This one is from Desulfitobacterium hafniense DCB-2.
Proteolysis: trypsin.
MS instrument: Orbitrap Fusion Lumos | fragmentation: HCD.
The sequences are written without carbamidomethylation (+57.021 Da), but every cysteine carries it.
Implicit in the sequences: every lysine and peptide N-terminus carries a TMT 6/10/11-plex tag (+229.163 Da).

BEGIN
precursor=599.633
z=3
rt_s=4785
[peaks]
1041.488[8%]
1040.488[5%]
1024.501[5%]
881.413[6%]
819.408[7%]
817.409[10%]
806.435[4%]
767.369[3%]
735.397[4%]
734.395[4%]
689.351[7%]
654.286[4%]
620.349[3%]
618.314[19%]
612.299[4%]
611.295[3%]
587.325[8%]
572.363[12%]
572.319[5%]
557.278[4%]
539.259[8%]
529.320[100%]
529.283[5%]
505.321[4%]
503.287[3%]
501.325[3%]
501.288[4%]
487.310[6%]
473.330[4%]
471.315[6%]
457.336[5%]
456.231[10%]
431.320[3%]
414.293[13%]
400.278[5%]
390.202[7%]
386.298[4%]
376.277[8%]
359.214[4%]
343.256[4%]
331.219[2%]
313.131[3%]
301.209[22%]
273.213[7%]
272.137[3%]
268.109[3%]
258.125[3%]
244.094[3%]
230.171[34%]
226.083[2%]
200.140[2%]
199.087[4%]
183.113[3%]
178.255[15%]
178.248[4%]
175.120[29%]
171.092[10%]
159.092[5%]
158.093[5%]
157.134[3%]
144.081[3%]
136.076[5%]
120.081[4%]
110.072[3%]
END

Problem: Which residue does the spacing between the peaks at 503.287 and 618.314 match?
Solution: The residue matching the gap of 115.027 is aspartate (D), residue mass 115.027.

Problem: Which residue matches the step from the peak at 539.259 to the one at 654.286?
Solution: The interval measures 115.027 and matches aspartate (D), residue mass 115.027.

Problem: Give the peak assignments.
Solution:
175.12 y1
539.26 y4
654.29 y5
767.37 y6
881.41 y7
390.20 b1
503.29 b2
618.31 b3
689.35 b4
817.41 b5
158.09 y1-NH3
272.14 y2-NH3
136.08 immonium Y
230.17 intact tag

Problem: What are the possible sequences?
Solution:
1) CLDAQVNLDSYNR: 99%

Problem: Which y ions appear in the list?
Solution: y1, y4, y5, y6 and y7.